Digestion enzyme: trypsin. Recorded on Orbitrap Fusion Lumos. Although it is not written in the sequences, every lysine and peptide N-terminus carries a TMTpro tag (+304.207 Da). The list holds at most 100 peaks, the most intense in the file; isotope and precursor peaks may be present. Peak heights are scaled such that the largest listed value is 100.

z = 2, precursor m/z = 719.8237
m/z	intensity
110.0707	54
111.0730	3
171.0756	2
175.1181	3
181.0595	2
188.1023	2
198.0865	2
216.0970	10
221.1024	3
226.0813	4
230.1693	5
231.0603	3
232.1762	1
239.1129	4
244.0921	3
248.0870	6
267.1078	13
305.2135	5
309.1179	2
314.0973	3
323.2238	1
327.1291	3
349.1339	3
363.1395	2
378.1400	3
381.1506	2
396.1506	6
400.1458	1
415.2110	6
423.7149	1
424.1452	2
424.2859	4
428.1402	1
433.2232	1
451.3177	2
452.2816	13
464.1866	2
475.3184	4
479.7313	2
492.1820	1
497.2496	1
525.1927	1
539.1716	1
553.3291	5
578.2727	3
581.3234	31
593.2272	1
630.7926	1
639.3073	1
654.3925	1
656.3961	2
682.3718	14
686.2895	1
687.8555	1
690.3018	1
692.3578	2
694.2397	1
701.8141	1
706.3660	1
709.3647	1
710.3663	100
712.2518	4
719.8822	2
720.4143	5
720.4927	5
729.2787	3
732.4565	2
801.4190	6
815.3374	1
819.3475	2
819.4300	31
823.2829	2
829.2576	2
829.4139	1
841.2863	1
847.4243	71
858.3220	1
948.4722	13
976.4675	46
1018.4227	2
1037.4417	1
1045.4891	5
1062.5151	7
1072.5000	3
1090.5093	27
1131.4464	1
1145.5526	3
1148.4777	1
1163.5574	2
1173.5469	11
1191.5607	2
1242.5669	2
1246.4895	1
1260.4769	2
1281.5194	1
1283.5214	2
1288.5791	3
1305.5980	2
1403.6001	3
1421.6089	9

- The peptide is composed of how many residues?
  Number of residues: 9.

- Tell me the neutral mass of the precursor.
  1437.633 Da, from (m/z − 1.00728) × 2.

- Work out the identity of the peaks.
  y2 +ND 248.0870 | y3 +T 349.1339 | y6 +HEN 729.2787 | y7 +E 858.3220 | b1 +F 452.2816 | b2 +E 581.3234 | b3 +E 710.3663 | b4 +H 847.4243 | b5 +E 976.4675 | b6 +N 1090.5093 | b7 +T 1191.5607 | b8 +N 1305.5980 | y2-NH3 231.0603 | y6-NH3 712.2518 | y7-NH3 841.2863 | b3-H2O 692.3578 | b4-H2O 829.4139 | b4-H2O 2+ 415.2110 | b5-H2O 2+ 479.7313 | b6-H2O 1072.5000 | b7-H2O 1173.5469 | b8-NH3 1288.5791 | a1 424.2859 | a2 553.3291 | a3 682.3718 | a4 819.4300 | a5 948.4722 | a6 1062.5151 | a7 1163.5574 | NT-CO internal 188.1023 | NT-H2O internal 198.0865 | NT internal 216.0970 | EN-H2O internal 226.0813 | EH-CO internal 239.1129 | EN internal 244.0921 | EH internal 267.1078 | HEN-H2O internal 363.1395 | EEH-H2O internal 378.1400 | HEN internal 381.1506 | EEH internal 396.1506 | EEHE internal 525.1927 | imm H 110.0707 | intact tag 305.2135 | imm H M+1 111.0730

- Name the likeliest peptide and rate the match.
  FEEHENTND
Confidence in the match: confident